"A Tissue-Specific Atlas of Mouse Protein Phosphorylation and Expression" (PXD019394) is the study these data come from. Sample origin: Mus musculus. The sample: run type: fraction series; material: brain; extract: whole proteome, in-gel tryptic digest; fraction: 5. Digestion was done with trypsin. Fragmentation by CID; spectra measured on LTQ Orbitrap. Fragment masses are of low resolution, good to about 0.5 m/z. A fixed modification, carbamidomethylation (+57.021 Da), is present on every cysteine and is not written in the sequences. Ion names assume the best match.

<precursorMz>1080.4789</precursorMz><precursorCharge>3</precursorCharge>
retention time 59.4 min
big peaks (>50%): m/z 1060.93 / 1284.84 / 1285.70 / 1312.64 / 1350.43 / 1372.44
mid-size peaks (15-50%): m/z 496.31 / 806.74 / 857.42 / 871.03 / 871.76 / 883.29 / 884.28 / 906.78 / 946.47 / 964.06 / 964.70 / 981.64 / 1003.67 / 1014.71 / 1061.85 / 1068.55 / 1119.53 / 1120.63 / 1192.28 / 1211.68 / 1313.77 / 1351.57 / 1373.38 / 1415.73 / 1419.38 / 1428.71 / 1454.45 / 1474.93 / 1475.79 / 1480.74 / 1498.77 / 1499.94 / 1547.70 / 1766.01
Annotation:
* 496.31 = y4
* 981.64 = y9
* 1211.68 = y11 +TE
* 1312.64 = y12 +T
* 1498.77 = y14 +AD
* 883.29 = y16^2 +HE
* 1003.67 = y18^2 +QI
* 1060.93 = y19^2 +N(+0.98)
* 1192.28 = y21^2 +FD
* 1350.43 = y23^2 +MW
* 1419.38 = y24^2 +H
* 946.47 = y24^3
* 1454.45 = y25^2 +A
* 857.42 = b7
* 1119.53 = b9 +FD
* 1475.79 = b12 +N(+0.98)QI
* 871.76 = b14^2 +HE
* 906.78 = b15^2 +A
* 964.70 = b16^2 +D
* 1372.44 = b24^2
* 1480.74 = b26-18^2 or y14-18
* 1120.63 = b9 iso1
* 1313.77 = y12 iso1
* 1499.94 = y14 iso1
Candidates, best first: {"MTVAHMWFDN(+0.98)QIHEADTTENQSGVSFDK": "favoured", "MTVAHMWFDNQ(+0.98)IHEADTTENQSGVSFDK": "outside chance"}
Organism: Mus musculus
Observed mass: 3238.415 Da